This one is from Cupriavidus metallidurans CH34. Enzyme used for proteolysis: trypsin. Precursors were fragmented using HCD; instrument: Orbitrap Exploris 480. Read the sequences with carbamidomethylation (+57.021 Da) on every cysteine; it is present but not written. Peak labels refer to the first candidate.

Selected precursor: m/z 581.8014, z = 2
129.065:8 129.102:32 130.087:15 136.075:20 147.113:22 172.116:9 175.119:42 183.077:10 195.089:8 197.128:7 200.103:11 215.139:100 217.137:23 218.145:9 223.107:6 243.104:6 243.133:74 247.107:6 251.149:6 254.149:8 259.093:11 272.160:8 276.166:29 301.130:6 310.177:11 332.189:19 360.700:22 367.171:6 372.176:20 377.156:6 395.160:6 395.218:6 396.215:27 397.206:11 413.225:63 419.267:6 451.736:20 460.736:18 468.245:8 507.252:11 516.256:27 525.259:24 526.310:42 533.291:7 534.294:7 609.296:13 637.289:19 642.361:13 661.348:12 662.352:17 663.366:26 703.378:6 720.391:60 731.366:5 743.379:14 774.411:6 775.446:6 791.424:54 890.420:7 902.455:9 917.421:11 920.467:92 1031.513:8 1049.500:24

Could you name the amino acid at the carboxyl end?
That is arginine (R).

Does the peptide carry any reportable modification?
No.

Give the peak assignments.
175.119 → y1
276.166 → y2
413.225 → y3
526.310 → y4
663.366 → y5
332.189 → y5²⁺
720.391 → y6
360.700 → y6²⁺
791.424 → y7
396.215 → y7²⁺
920.467 → y8
460.736 → y8²⁺
1049.500 → y9
525.259 → y9²⁺
243.133 → b2
372.176 → b3
637.289 → b6
395.218 → y3-H2O
774.411 → y7-NH3
902.455 → y8-H2O
451.736 → y8-H2O²⁺
1031.513 → y9-H2O
516.256 → y9-H2O²⁺
215.139 → a2
609.296 → a6
129.065 → AG internal
195.089 → GH internal
251.149 → HI internal
259.093 → EE internal

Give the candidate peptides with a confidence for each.
LEEAGHIHTR [99%]

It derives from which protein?
Delta-aminolevulinic acid dehydratase (hemB, Q1LI68), residues 183 to 192.

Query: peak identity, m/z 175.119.
mz=175.119; ion=y1; description=the last residue (R), charge 1+